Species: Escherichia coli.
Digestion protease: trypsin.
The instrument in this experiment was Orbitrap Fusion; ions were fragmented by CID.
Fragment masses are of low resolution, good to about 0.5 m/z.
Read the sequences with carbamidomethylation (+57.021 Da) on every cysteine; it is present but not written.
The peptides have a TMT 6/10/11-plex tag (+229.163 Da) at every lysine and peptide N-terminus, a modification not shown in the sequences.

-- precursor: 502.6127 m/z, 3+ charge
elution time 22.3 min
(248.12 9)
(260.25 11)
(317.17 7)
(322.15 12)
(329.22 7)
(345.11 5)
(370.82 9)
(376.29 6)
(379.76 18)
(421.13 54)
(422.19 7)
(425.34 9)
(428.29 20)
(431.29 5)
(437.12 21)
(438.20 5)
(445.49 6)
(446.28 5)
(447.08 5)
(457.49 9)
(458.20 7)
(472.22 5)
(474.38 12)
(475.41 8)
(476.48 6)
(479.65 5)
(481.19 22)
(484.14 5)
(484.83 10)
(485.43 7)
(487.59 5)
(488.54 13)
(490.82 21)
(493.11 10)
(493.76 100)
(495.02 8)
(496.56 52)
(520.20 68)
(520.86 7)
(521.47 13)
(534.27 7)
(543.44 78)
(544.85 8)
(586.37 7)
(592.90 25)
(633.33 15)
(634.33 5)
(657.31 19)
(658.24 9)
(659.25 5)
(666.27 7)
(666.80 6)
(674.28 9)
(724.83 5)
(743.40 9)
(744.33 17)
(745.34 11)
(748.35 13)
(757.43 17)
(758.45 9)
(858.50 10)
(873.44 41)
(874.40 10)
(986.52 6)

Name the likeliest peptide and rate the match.
  LGGEATDIVVM[+15.9949]R: 0.99

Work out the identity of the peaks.
y2+ 322.15
y3+ 421.13
y4+ 520.20
y5+ 633.33
y5++ 317.17
y6+ 748.35
y7++ 425.34
b4+ 586.37
b5+ 657.31
b6++ 379.76
b7+ 873.44
b7++ 437.12
b8+ 986.52
b8++ 493.76
b9++ 543.44
b10++ 592.90
b11++ 666.27
y10-H2O++ 544.85
b6-H2O++ 370.82
b7-H2O++ 428.29
b8-H2O++ 484.83
b9-H2O++ 534.27
prec-H2O+++ 496.56
y3+ isotope 422.19
y5+ isotope 634.33
b5+ isotope 658.24
b7+ isotope 874.40

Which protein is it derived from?
Glutamate decarboxylase alpha (gadA, P58228), residues 411 to 422 (other genes whose proteins hold it: 1).

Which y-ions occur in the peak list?
y2, y3, y4, y5, y6 and y7.

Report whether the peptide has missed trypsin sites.
It has none.

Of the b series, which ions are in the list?
b4, b5, b6, b7, b8, b9, b10 and b11.